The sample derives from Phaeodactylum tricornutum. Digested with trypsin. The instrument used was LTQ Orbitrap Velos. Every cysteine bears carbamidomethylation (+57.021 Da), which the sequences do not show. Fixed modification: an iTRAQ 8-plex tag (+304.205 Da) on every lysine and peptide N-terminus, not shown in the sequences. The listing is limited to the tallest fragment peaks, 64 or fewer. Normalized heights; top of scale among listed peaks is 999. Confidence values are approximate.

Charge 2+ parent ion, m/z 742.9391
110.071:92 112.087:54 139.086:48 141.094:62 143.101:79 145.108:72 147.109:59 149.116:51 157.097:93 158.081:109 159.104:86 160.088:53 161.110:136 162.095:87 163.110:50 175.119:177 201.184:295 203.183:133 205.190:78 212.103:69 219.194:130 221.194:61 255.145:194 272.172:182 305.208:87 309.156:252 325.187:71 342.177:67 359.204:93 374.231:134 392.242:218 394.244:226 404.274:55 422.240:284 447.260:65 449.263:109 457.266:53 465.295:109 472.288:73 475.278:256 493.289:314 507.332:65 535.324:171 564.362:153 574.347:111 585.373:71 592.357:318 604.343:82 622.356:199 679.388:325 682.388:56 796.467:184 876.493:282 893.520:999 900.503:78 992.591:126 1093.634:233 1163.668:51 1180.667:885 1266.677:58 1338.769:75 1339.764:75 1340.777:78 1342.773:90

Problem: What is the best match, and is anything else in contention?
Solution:
1. STVPPNILSPR	0.99

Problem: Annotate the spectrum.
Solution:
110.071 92 unknown
112.087 54 R-NH3 immonium
139.086 48 unknown
141.094 62 unknown
143.101 79 unknown
145.108 72 unknown
147.109 59 unknown
149.116 51 unknown
157.097 93 unknown
158.081 109 unknown
159.104 86 unknown
160.088 53 unknown
161.110 136 unknown
162.095 87 unknown
163.110 50 unknown
175.119 177 y1
201.184 295 unknown
203.183 133 unknown
205.190 78 unknown
212.103 69 int. PN
219.194 130 unknown
221.194 61 unknown
255.145 194 y2-NH3
272.172 182 y2
305.208 87 unknown
309.156 252 int. PPN
325.187 71 int. PNI
342.177 67 y3-NH3
359.204 93 y3
374.231 134 unknown
392.242 218 b1
394.244 226 unknown
404.274 55 unknown
422.240 284 int. PPNI
447.260 65 y8^2
449.263 109 unknown
457.266 53 unknown
465.295 109 a2
472.288 73 y4
475.278 256 b2-H2O
493.289 314 b2
507.332 65 unknown
535.324 171 int. PPNIL
564.362 153 a3
574.347 111 b3-H2O
585.373 71 y5
592.357 318 b3
604.343 82 unknown
622.356 199 int. PPNILS
679.388 325 unknown
682.388 56 y6-NH3
796.467 184 y7
876.493 282 y8-NH3
893.520 999 y8
900.503 78 b6
992.591 126 y9
1093.634 233 y10
1163.668 51 unknown
1180.667 885 unknown
1266.677 58 unknown
1338.769 75 unknown
1339.764 75 unknown
1340.777 78 unknown
1342.773 90 unknown

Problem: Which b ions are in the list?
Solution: b1, b2, b3 and b6.

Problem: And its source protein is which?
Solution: Glycine cleavage system P protein (GDCP, B7G5Z8), residues 67 to 77.